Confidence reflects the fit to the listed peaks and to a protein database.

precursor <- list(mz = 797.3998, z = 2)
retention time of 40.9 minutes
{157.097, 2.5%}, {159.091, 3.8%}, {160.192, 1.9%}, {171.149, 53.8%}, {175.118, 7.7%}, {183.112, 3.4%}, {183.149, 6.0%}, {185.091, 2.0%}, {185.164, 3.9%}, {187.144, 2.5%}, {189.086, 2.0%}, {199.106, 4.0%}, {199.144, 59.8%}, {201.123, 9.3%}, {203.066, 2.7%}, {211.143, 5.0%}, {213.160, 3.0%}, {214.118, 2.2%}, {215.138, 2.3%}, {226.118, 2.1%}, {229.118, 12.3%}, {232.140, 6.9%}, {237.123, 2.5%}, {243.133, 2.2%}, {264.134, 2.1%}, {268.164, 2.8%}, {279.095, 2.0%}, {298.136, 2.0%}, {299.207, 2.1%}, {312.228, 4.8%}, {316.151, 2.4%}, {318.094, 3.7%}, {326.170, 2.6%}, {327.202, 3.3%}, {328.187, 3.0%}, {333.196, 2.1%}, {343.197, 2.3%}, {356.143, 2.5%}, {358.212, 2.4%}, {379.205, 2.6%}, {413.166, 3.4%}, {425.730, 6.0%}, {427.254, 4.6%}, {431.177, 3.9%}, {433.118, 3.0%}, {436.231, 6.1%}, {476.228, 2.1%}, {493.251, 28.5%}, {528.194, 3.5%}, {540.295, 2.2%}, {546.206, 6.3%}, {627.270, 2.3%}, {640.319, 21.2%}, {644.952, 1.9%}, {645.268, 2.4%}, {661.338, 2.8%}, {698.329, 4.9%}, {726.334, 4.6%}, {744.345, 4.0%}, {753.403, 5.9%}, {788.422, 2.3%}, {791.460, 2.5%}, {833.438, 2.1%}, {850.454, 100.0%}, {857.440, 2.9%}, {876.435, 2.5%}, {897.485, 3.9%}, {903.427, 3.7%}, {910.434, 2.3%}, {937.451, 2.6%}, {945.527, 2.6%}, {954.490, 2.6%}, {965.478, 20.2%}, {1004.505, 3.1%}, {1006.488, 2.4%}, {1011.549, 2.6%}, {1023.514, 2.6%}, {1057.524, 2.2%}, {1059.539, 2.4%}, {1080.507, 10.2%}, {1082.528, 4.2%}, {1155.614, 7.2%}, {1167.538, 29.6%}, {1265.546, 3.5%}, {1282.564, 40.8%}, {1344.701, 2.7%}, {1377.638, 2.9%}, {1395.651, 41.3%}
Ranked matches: {"VVLDSDDPLFGGFGR": 0.99}
Chemical formula: C72H108N18O23
Precursor mass error: +1.0 ppm
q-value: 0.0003
Observed mass: 1592.785 Da
Residues the ladder does not order: none
Peak annotations: a2 171.149; y1 175.118; int. PL-CO 183.149; int. VL-CO 185.164; b2 199.144; int. LD-CO 201.123; int. DS 203.066; int. PL 211.143; int. VL 213.160; int. LD 229.118; y2 232.140; b3 312.228; int. LDS 316.151; int. DSD 318.094; int. DPL 326.170; int. VLD 328.187; int. PLF 358.212; y3 379.205; y8++ 425.730; b4 427.254; int. LDSD 431.177; int. DSDD 433.118; y4 436.231; y5-NH3 476.228; y5 493.251; y6 640.319; y13++ 698.329; b7-H2O 726.334; b7 744.345; y7 753.403; y8 850.454; y9 965.478; y10 1080.507; y11 1167.538; y12-NH3 1265.546; y12 1282.564; y13-H2O 1377.638; y13 1395.651

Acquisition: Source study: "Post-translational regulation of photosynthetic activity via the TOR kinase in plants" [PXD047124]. Species sampled: Nicotiana benthamiana. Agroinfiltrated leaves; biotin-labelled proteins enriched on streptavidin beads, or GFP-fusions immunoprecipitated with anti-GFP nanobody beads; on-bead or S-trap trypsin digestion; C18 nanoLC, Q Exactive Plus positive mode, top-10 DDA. Experimental condition: material: leaf; treatment: biotin labelling; time: 30 min; extract: streptavidin enrichment of biotinylated proteins. Cleavage enzyme: trypsin. Fragmentation by HCD.